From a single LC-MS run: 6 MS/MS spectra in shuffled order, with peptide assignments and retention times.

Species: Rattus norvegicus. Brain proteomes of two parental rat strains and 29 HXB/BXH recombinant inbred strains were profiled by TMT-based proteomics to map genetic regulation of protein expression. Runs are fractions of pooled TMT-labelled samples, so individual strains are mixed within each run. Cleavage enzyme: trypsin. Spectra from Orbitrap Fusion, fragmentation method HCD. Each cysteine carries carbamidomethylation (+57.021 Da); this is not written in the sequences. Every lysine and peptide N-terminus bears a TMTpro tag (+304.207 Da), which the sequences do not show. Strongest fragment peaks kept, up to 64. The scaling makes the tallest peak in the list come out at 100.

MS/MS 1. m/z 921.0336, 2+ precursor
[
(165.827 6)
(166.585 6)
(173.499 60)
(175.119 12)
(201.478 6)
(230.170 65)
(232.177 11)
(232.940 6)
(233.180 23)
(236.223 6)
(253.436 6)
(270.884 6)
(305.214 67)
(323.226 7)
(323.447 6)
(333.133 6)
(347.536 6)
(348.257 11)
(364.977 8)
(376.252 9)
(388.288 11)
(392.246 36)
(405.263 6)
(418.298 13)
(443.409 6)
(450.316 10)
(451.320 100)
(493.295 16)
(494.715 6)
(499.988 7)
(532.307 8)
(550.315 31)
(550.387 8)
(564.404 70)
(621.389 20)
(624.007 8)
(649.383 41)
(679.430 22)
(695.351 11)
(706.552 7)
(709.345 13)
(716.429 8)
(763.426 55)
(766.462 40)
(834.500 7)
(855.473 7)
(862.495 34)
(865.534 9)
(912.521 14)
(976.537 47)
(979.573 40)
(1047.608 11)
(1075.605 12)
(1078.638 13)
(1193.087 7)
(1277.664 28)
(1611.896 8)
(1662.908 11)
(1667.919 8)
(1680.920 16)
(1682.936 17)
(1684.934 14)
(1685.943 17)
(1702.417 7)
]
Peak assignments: 451.320: y1; 564.404: y2; 679.430: y3; 766.462: y4; 865.534: y5; 979.573: y6; 1078.638: y7; 392.246: b1; 493.295: b2; 550.315: b3; 649.383: b4; 763.426: b5; 862.495: b6; 976.537: b7; 1075.605: b8; 1277.664: b10; 532.307: b3-H2O; 621.389: a4; 834.500: a6; 1047.608: a8; 912.521: precursor-NH3²⁺; 305.214: tag ion
Putative peptide: STGVNVNVSDLK [near certain]
Retention time: 63.2 min

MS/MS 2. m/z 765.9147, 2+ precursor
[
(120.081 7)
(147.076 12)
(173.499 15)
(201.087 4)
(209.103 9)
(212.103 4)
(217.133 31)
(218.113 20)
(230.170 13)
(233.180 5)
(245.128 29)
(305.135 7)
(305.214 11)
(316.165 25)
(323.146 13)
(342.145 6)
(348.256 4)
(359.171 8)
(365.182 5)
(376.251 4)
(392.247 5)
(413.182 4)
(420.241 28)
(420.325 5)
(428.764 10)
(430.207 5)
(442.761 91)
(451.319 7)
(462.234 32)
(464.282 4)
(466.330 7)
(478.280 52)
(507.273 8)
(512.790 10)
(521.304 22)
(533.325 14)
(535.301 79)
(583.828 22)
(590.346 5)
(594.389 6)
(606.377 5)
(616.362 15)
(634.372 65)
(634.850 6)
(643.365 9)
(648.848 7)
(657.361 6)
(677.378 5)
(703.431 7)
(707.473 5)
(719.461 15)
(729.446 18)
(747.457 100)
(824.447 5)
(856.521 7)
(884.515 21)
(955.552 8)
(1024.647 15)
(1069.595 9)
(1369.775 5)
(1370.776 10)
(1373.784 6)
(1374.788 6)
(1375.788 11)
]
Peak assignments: 147.076: y1; 218.113: y2; 365.182: y3; 462.234: y4; 420.241: b1; 533.325: b2; 634.372: b3; 747.457: b4; 884.515: b5; 442.761: b5²⁺; 955.552: b6; 478.280: b6²⁺; 1069.595: b7; 535.301: b7²⁺; 583.828: b8²⁺; 657.361: b9²⁺; 201.087: y2-NH3; 616.362: b3-H2O; 729.446: b4-H2O; 648.848: b9-NH3²⁺; 392.247: a1; 606.377: a3; 719.461: a4; 856.521: a5; 209.103: internal HA; 212.103: internal NP; 217.133: internal PF-CO; 245.128: internal PF; 316.165: internal PFA; 323.146: internal HAN; 359.171: internal NPF; 430.207: internal ANPF; 120.081: Imm-F; 305.214: tag ion
Putative peptide: DITIHANPFAQ [near certain]
Retention time: 68.2 min

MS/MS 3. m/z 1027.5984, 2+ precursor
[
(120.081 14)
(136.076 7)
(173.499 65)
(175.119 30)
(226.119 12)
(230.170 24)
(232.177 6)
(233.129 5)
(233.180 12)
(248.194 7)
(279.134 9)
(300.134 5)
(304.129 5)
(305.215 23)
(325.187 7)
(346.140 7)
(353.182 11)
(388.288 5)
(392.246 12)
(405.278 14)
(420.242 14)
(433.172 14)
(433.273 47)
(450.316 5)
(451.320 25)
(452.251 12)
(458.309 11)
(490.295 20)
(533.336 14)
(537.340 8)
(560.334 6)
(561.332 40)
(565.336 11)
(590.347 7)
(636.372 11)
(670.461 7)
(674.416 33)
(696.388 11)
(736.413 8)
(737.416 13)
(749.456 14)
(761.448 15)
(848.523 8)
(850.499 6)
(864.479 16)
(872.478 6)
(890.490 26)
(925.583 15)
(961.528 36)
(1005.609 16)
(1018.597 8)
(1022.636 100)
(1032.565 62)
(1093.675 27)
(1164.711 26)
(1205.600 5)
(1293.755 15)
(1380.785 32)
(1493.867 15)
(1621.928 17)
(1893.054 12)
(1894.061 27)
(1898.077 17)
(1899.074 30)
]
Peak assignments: 175.119: y1; 458.309: y4; 670.461: y6; 925.583: y9; 1022.636: y10; 1093.675: y11; 1164.711: y12; 1293.755: y13; 1380.785: y14; 1493.867: y15; 1621.928: y17; 433.273: b1; 490.295: b2; 561.332: b3; 674.416: b4; 761.448: b5; 890.490: b6; 961.528: b7; 1032.565: b8; 1005.609: y10-NH3; 872.478: b6-H2O; 405.278: a1; 533.336: a3; 1018.597: precursor-H2O²⁺; 353.182: internal PPGT; 452.251: internal PPGTV; 565.336: internal PPGTVI; 305.215: tag ion
Putative peptide: QGALSEAAPPGTVIALVR [near certain]
Retention time: 88.5 min

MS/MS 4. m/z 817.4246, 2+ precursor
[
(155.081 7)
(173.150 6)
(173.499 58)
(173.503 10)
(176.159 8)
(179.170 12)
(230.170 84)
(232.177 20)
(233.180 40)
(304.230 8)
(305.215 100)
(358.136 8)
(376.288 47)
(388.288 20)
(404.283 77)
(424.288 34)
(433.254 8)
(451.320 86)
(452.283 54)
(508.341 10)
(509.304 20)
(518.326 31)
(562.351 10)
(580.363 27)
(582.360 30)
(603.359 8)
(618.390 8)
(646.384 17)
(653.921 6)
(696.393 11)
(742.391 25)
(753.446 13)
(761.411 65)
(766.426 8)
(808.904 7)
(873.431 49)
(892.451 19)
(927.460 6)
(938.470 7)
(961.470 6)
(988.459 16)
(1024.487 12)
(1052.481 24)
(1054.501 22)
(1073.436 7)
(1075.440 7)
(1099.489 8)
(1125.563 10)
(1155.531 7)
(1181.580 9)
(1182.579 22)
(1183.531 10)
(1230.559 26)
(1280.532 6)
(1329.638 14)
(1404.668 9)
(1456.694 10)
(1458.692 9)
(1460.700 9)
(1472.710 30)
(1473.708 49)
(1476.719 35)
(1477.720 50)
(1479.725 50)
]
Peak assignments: 451.320: y1; 582.360: y2; 742.391: y3; 873.431: y4; 988.459: y5; 1230.559: y7; 404.283: b1; 518.326: b2; 646.384: b3; 761.411: b4; 892.451: b5; 1052.481: b6; 1183.531: b7; 1099.489: y6-NH3; 376.288: a1; 618.390: a3; 1024.487: a6; 1155.531: a7; 808.904: precursor-NH3²⁺; 358.136: internal NQD; 305.215: tag ion
Putative peptide: VNQDMCMK [near certain]
Retention time: 40.6 min

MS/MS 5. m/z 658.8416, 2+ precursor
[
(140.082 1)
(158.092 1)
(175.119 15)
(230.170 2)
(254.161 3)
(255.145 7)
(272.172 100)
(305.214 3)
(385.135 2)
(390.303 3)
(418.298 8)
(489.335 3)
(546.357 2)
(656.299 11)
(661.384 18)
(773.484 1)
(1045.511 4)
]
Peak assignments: 175.119: y1; 272.172: y2; 656.299: y6; 418.298: b1; 489.335: b2; 546.357: b3; 661.384: b4; 1045.511: b8; 158.092: y1-NH3; 254.161: y2-H2O; 255.145: y2-NH3; 390.303: a1; 385.135: internal DPGD; 305.214: tag ion
Putative peptide: LAGDPGDDPR [near certain]
Retention time: 22.9 min

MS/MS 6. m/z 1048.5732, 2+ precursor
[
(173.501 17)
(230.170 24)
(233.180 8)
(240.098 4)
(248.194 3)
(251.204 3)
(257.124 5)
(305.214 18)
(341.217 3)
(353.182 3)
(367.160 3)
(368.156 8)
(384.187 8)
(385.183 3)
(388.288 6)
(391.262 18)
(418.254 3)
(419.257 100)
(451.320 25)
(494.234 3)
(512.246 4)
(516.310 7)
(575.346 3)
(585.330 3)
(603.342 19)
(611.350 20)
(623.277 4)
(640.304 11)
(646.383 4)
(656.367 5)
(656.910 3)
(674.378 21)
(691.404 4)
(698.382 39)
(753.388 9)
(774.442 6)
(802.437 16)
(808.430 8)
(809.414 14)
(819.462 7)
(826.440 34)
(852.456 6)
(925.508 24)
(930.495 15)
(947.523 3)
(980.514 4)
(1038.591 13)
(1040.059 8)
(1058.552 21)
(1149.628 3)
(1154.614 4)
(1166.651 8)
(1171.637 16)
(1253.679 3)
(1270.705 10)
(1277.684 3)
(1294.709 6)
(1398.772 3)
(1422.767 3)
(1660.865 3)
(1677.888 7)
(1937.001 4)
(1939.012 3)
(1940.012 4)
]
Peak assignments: 451.320: y1; 611.350: y2; 698.382: y3; 826.440: y4; 925.508: y5; 1038.591: y6; 1166.651: y7; 1294.709: y8; 1422.767: y9; 1677.888: y12; 419.257: b1; 516.310: b2; 603.342: b3; 674.378: b4; 802.437: b5; 930.495: b6; 1058.552: b7; 1171.637: b8; 1270.705: b9; 1398.772: b10; 808.430: y4-H2O; 809.414: y4-NH3; 1149.628: y7-NH3; 1277.684: y8-NH3; 1660.865: y12-NH3; 585.330: b3-H2O; 656.367: b4-H2O; 1154.614: b8-NH3; 1253.679: b9-NH3; 391.262: a1; 575.346: a3; 646.383: a4; 774.442: a5; 1040.059: precursor-NH3²⁺; 257.124: internal QQ; 341.217: internal QLV; 384.187: internal PSAQ; 385.183: internal QQQ; 512.246: internal PSAQQ; 640.304: internal PSAQQQ; 305.214: tag ion
Putative peptide: NPSAQQQLVQSCK [near certain]
Retention time: 34.6 min